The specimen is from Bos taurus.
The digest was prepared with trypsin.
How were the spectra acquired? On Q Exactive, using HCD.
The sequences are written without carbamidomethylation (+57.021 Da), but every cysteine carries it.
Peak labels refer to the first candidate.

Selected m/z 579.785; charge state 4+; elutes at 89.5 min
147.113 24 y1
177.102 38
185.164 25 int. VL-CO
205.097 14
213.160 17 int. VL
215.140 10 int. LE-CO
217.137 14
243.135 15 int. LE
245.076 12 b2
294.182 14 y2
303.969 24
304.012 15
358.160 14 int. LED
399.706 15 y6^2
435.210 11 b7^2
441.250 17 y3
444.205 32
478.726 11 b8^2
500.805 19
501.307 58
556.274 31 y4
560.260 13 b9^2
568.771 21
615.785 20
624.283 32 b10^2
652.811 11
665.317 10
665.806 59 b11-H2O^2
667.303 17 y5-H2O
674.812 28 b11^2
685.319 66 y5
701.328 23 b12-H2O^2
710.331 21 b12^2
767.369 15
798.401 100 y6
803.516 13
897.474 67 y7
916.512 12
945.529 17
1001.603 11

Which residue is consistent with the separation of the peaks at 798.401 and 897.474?
The peaks are 99.073 apart, matching valine (V) with residue mass 99.068.

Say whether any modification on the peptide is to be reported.
Negative.

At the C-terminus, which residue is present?
Residue: lysine (K).

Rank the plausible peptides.
DEKPRDQSYQTAVLEDFFK, 0.99

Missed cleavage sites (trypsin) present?
1 found, after R5.

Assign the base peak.
m/z 798.401 is assigned as y6, that is, the last 6 residues (LEDFFK), charge 1+.